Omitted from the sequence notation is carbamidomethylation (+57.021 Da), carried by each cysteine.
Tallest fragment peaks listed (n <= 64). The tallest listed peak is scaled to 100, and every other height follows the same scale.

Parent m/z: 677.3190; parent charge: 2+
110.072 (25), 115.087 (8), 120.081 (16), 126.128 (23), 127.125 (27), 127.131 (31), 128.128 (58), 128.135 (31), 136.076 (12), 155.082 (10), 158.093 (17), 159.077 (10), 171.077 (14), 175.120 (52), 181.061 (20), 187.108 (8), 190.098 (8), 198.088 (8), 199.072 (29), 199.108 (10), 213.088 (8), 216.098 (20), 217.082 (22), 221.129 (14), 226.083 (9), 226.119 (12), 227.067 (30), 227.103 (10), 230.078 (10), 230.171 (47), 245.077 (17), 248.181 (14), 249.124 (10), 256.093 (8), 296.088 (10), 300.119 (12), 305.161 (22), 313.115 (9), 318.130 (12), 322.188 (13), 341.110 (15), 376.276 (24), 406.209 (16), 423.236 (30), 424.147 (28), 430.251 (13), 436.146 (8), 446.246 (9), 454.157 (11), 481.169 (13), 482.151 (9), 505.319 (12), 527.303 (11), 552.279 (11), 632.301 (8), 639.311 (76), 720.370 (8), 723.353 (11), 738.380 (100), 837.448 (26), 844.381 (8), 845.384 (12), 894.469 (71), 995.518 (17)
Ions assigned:
120.081 immonium F
158.093 y1-NH3
159.077 int. TG
175.120 y1
187.108 int. VS
198.088 int. NT-H2O
216.098 int. NT
217.082 a2
221.129 int. TF-CO
227.067 b2-H2O
230.078 int. N[Deamidated]N
245.077 b2
249.124 int. TF
300.119 int. SQ[Deamidated]T-H2O
305.161 y2-NH3
318.130 int. SQ[Deamidated]T
322.188 y2
341.110 b3-H2O
406.209 y3-NH3
423.236 y3
552.279 y4
639.311 y5
720.370 y6-H2O
738.380 y6
837.448 y7
894.469 y8
995.518 y9
Ranked matches:
- EN[Deamidated]NTGVVSQ[Deamidated]TFR (prob. 85%)
- ENN[Deamidated]TGVVSQ[Deamidated]TFR (prob. 15%)
Same sequence; the site is what is uncertain.
Modified residues: deamidation on N2 and deamidation on Q9 | Elemental formula: C56H88N16O23 | Monoisotopic mass: 1352.6208 Da | Error: +1.9 ppm | Source protein: Ectonucleoside triphosphate diphosphohydrolase 3 (Entpd3, Q8BFW6) | Residues: 80-91 | Neutral mass: 1352.623 Da | Order not fixed by the main ion series: E1-N2

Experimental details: Sample: Mus musculus. The sample: strain: C57BL/6J; material: pancreatic islets.